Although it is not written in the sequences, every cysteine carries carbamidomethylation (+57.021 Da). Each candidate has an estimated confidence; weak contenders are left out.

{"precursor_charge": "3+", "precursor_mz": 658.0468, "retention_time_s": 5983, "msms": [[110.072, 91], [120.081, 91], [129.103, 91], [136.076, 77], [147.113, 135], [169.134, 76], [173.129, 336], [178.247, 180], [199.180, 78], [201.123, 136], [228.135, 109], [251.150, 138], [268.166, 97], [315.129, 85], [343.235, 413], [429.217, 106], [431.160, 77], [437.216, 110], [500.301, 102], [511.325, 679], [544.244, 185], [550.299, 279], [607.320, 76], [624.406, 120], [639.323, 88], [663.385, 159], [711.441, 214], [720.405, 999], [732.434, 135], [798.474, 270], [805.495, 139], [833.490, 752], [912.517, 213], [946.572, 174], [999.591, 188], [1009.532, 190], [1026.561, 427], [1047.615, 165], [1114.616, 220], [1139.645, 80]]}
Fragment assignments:
147.113 → y1
343.235 → y3
511.325 → y5
624.406 → y6
711.441 → y7
798.474 → y8
912.517 → y9
1026.561 → y10
1139.645 → y11
251.150 → b2
437.216 → b4
550.299 → b5
663.385 → b6
720.405 → b7
833.490 → b8
946.572 → b9
129.103 → y1-H2O
1009.532 → y10-NH3
805.495 → a8
173.129 → internal SL-CO
201.123 → internal SL
228.135 → internal IN
268.166 → internal APV
110.072 → immonium H
Likeliest peptide: HLADILGLINNSSLPAPVK
Probability correct: 0.99
Modifications: none
Elemental formula: C89H150N24O26
Monoisotopic mass: 1971.1153 Da
Cleavages seen: 14 of 18
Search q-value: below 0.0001
Precursor neutral mass: 1971.119 Da
Order not fixed by the main ion series: H1-L2, A3-D4, P15-A16, P17-V18

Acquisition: The sample originates from Moorella thermoacetica ATCC 39073. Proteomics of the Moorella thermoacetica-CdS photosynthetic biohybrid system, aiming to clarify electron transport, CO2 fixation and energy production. Recorded for this sample: strain: ATCC 39073. Cleavage enzyme: trypsin. Recorded with HCD fragmentation (instrument: Orbitrap Fusion Lumos).